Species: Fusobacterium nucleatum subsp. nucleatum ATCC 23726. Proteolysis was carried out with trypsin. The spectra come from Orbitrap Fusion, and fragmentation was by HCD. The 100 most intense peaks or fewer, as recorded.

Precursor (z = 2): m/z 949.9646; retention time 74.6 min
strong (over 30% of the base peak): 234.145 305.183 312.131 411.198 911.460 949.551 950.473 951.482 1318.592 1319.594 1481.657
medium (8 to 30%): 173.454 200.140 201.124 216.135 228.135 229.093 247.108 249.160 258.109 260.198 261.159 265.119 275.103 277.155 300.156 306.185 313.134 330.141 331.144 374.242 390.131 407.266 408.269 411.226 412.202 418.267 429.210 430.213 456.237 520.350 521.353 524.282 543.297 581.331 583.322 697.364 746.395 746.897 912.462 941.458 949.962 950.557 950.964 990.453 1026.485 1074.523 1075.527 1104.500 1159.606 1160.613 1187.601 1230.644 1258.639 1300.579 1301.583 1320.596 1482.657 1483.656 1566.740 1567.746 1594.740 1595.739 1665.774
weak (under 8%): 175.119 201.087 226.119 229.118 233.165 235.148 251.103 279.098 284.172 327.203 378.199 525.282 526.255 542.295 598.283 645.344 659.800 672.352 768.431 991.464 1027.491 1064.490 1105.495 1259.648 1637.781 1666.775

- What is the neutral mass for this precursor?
  1897.915 Da, which is the difference m/z − 1.00728 multiplied by 2.

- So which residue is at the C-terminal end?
  The residue is lysine (K).

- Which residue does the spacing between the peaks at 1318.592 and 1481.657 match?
  Observed 163.065, residue mass 163.063, matched to tyrosine (Y).

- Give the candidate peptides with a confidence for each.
  EYDPLRTDNVDYIASK
ID confidence: firm, 99%

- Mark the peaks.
  - 1318.592: b11
- 234.145: y2
- 305.183: y3
- 1319.594: b11 isotope
- 1481.657: b12
- 746.395: y13++
- 1482.657: b12 isotope
- 746.897: y13++ isotope
- 418.267: y4
- 1320.596: b11 2nd isotope
- 216.135: y2-H2O
- 581.331: y5
- 949.962: prec++
- 265.119: a2
- 583.322: int(PLRTD)
- 1300.579: b11-H2O
- 990.453: b8
- 1301.583: b11-H2O isotope
- 1594.740: b13
- 1567.746: a13 isotope
- 1104.500: b9
- 275.103: b2-H2O
- 390.131: b3-H2O
- 1665.774: b14
- 1483.656: b12 2nd isotope
- 1566.740: a13
- 697.364: int(PLRTDN)
- 306.185: y3 isotope
- 1595.739: b13 isotope
- 659.800: b11++
- 1637.781: a14
- 991.464: b8 isotope
- 1666.775: b14 isotope
- 1105.495: b9 isotope
- 235.148: y2 isotope

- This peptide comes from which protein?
  Acyltransferase (HMPREF0397_1841, D5RF56), residues 394 to 409.